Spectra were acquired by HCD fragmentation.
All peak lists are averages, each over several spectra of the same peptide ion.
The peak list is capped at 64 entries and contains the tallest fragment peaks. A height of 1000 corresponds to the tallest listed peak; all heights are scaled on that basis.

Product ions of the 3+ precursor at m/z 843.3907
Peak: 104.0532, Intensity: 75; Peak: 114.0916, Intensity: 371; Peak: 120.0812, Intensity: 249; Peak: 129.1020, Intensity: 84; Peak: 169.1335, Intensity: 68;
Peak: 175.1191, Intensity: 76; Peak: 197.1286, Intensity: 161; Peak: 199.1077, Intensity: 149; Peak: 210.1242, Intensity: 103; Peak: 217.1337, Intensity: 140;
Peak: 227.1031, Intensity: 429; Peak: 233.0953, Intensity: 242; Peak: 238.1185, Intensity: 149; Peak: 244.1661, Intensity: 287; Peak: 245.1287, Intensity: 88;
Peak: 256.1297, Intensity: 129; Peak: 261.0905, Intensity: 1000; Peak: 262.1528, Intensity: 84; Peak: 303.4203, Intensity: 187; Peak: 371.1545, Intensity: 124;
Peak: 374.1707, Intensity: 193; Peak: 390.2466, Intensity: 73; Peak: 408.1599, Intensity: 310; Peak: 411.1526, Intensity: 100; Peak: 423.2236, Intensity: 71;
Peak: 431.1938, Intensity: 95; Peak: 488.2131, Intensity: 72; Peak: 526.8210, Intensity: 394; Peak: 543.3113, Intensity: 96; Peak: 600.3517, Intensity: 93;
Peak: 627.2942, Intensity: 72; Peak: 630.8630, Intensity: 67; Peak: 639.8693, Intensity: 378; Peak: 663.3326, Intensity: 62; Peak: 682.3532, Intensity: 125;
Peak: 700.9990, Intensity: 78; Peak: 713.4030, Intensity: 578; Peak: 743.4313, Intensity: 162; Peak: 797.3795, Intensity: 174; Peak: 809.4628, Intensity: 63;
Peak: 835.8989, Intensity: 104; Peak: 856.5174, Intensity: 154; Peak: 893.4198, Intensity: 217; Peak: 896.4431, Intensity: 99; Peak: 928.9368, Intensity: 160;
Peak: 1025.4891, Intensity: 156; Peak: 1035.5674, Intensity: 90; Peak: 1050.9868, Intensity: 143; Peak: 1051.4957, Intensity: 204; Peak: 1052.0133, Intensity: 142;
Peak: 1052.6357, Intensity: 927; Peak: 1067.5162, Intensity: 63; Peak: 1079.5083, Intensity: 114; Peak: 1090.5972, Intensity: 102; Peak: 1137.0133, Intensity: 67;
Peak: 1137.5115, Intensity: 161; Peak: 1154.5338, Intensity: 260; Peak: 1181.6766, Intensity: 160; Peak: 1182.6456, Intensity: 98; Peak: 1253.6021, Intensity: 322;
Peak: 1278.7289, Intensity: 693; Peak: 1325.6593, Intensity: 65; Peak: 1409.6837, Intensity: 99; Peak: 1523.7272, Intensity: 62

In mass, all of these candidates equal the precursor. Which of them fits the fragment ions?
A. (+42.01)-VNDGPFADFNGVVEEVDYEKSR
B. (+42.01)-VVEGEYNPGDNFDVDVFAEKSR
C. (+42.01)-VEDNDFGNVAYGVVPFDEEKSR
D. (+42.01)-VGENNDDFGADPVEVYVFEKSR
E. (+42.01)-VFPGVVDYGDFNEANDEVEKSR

Choice A, (+42.01)-VNDGPFADFNGVVEEVDYEKSR. Tally of matched b and y ions: 19 for A, 4 for B, 3 for C, 4 for D and 3 for E.

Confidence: 0.99
Marked peaks: {"a1": 114.0916, "F immonium": 120.0812, "y1": 175.1191, "b2-H2O": 238.1185, "b2": 256.1297, "y2": 262.1528, "b3": 371.1545, "y3": 390.2466, "b4-NH3": 411.1526, "internal PFAD": 431.1938, "y5": 682.3532, "y6": 797.3795, "y14^2": 835.8989, "y15^2": 893.4198, "y7": 896.4431, "y16^2": 928.9368, "y8": 1025.4891, "y18^2": 1050.9868, "y18^2 13C": 1051.4957, "y18^2 13C2": 1052.0133, "y19^2": 1079.5083, "y20^2": 1137.0133, "y9-NH3": 1137.5115, "y9": 1154.5338, "y10": 1253.6021, "y12": 1409.6837, "y13": 1523.7272}